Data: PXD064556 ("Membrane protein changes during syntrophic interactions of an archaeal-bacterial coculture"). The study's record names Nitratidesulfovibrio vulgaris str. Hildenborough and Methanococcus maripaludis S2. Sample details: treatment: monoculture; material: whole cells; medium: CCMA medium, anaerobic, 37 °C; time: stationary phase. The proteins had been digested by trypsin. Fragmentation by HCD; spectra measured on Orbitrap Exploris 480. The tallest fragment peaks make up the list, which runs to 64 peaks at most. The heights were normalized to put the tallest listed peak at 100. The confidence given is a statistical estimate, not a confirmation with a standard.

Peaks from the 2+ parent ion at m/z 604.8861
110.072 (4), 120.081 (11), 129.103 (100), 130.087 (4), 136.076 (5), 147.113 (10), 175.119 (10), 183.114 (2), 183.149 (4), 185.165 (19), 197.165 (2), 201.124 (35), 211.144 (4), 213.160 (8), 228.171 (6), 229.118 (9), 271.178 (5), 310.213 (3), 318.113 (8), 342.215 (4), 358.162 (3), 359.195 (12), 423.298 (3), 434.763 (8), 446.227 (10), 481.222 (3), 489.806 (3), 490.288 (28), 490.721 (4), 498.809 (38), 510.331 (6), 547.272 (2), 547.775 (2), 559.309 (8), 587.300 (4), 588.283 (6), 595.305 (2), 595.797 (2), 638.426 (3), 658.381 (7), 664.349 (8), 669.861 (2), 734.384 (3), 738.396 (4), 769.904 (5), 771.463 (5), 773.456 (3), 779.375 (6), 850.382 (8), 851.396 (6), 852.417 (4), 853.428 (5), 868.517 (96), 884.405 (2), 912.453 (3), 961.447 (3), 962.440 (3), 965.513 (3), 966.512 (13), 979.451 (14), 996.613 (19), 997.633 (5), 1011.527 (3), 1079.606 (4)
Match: LVKPLVLSPDK (99%)
Monoisotopic mass: 1207.7540 Da
Share of listed intensity explained: 65%
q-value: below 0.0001
Protein: Ribose-phosphate pyrophosphokinase (prsA, Q6M061)
Stretches of unproven order: L1-V2, P9-D10
Peaks accounted for: 129.103 y1-H2O, 130.087 y1-NH3, 147.113 y1, 183.114 int(LS-H2O), 183.149 int(PL-CO), 185.165 a2, 201.124 int(LS), 211.144 int(PL), 213.160 b2, 228.171 int(VK), 310.213 int(PLV), 359.195 y3, 423.298 int(PLVL), 434.763 y8++, 446.227 y4, 489.806 y9-H2O++, 498.809 y9++, 510.331 int(PLVLS), 559.309 y5, 658.381 y6, 771.463 y7, 868.517 y8, 996.613 y9